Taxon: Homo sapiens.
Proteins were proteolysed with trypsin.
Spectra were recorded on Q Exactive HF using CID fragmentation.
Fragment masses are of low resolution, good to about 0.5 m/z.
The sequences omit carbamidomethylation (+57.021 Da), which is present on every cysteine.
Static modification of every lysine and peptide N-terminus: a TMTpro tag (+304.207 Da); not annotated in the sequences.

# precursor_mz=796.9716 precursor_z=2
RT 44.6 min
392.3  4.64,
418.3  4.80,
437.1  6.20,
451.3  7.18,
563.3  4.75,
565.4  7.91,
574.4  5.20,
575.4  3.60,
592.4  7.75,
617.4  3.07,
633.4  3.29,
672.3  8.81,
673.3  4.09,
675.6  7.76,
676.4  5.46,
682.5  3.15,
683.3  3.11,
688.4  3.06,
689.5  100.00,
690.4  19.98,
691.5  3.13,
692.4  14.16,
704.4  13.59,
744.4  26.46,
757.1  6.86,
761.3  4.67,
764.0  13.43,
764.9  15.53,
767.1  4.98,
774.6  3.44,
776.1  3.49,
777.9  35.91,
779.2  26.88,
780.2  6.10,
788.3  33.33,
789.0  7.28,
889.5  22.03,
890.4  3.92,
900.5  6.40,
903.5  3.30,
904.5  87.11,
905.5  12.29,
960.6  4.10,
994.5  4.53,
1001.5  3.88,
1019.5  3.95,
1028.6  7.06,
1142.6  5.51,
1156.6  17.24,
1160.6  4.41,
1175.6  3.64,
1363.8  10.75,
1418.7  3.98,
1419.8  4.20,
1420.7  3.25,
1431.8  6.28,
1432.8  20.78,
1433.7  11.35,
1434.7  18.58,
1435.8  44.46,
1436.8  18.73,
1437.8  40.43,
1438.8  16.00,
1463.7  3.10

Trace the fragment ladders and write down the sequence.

The uncharged mass of the precursor at m/z 796.9716 (2+) is 1591.929 Da.

We read the y series from the C-terminus, starting from water plus a proton (19.018):
y1 451.3: +432.3 = K(+304.21)
y? 565.4: +114.1 = perhaps N, or G + G
y? 904.5: +339.1 = residues left unassigned
y? 1019.5: +115.0 = D
y? 1175.6: +156.1 = R
Interval from the last y ion to the full peptide (MH+): 417.3 = L/I with the terminal +304.21

b ions: N-terminus first, starting mass one proton (1.007):
b1 418.3: +417.3 = L/I with the terminal +304.21
b2 574.4: +156.1 = R
b3 689.5: +115.1 = D
b5 900.5: +211.0 = possibly N + P (order not shown)
b6 1028.6: +128.1 = Q
b? 1142.6: +114.0 = perhaps N, or G + G
Subtract the last b ion from the whole peptide (MH+, less water): 432.3 = K(+304.21)

Combined: LRD(211.0 Da)Q(114.0 Da)K. These steps give only the mass of each gap. Mass does not tell L from I, so L stands for either.

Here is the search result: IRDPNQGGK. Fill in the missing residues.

PN accounts for the 211.0 gap (calc. 211.096).
GG accounts for the 114.0 gap (calc. 114.043).
The peptide's calculated mass is 1591.929 Da.

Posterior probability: 0.99
Marked peaks: {"451.3": "y1", "565.4": "y3", "904.5": "y6", "1019.5": "y7", "1175.6": "y8", "418.3": "b1", "574.4": "b2", "689.5": "b3", "900.5": "b5", "1028.6": "b6", "1142.6": "b8", "1001.5": "y7-H2O", "672.3": "b3-NH3", "788.3": "parent-H2O²⁺", "673.3": "b3-NH3 M+1", "690.4": "b3 M+1", "905.5": "y6 M+1"}